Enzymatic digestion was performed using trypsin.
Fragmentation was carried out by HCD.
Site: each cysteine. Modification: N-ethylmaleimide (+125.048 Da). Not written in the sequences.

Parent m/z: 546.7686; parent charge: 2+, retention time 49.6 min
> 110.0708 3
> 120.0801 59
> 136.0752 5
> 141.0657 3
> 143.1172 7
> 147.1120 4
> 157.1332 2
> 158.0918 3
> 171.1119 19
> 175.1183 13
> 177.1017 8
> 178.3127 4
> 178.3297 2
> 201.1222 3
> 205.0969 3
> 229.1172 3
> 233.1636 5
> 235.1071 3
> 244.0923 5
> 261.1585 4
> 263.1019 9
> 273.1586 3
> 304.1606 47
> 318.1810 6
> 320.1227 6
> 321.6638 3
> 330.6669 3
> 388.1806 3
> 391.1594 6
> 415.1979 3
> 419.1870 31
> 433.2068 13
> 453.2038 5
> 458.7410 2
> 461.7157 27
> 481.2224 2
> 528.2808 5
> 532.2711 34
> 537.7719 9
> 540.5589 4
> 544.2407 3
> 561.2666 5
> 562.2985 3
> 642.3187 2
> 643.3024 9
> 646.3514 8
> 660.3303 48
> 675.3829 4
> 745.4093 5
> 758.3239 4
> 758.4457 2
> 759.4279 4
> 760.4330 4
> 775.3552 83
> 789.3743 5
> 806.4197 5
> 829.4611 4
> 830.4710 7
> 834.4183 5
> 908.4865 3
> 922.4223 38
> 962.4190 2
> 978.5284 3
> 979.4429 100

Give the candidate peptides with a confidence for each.
LGFDQIDER (prob. 0.99)

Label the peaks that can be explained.
175.1183: y1
304.1606: y2
419.1870: y3
532.2711: y4
660.3303: y5
330.6669: y5²⁺
775.3552: y6
388.1806: y6²⁺
922.4223: y7
461.7157: y7²⁺
979.4429: y8
171.1119: b2
318.1810: b3
433.2068: b4
561.2666: b5
789.3743: b7
158.0918: y1-NH3
642.3187: y5-H2O
643.3024: y5-NH3
321.6638: y5-H2O²⁺
758.3239: y6-NH3
453.2038: y7-NH3²⁺
962.4190: y8-NH3
481.2224: y8-H2O²⁺
415.1979: b4-H2O
544.2407: b5-NH3
143.1172: a2
177.1017: internal-GF-CO
201.1222: internal-ID-CO
205.0969: internal-GF
229.1172: internal-ID
235.1071: internal-FD-CO
244.0923: internal-DQ
263.1019: internal-FD
320.1227: internal-GFD
391.1594: internal-FDQ
120.0801: immonium F

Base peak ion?
The peak at m/z 979.4429 is the ion y8, which here means the last 8 residues (GFDQIDER), charge 1+.

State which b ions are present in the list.
b2, b3, b4, b5 and b7.

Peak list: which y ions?
y1, y2, y3, y4, y5, y6, y7 and y8.

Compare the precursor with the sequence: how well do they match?
Theory gives m/z 546.7696; the error is then -1.9 ppm.